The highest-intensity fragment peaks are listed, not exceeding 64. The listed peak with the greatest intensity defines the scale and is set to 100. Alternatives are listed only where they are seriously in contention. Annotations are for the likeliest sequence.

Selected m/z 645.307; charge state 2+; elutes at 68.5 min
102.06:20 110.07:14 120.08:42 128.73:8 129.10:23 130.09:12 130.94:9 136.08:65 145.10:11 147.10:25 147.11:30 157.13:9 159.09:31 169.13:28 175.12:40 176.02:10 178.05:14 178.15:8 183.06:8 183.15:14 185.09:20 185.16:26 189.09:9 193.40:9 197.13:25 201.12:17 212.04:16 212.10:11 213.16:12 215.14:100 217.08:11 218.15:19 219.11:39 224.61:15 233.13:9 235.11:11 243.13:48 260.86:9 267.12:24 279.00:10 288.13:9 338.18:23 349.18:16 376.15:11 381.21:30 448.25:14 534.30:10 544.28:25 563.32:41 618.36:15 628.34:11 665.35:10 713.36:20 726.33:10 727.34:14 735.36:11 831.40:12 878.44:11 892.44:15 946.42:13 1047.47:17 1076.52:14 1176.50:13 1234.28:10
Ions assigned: 147.11 = y1, 218.15 = y2, 381.21 = y3, 544.28 = y4, 831.40 = y6, 946.42 = y7, 1047.47 = y8, 243.13 = b2, 129.10 = y1-H2O, 130.09 = y1-NH3, 201.12 = y2-NH3, 215.14 = a2, 102.06 = imm E, 136.08 = imm Y, 159.09 = imm W
Matches:
1. LETDTWYYAK (prob. 0.99)
PTMs: none; Chemical formula: C61H84N12O19; Matched intensity: 37%; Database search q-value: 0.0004; From protein: Uncharacterized protein (CHLRE_07g342200v5, A8ITN7); Precursor neutral mass: 1288.599 Da; Order not fixed by the main ion series: L1-E2, T5-W6

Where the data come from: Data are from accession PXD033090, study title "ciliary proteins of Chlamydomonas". The sample originates from Chlamydomonas reinhardtii. Sample conditions: strain: 21gr (CC-1690, mt+); genotype: wild type; material: cilia. The digesting enzyme was trypsin. Tandem mass spectra were obtained on Q Exactive HF by means of HCD fragmentation.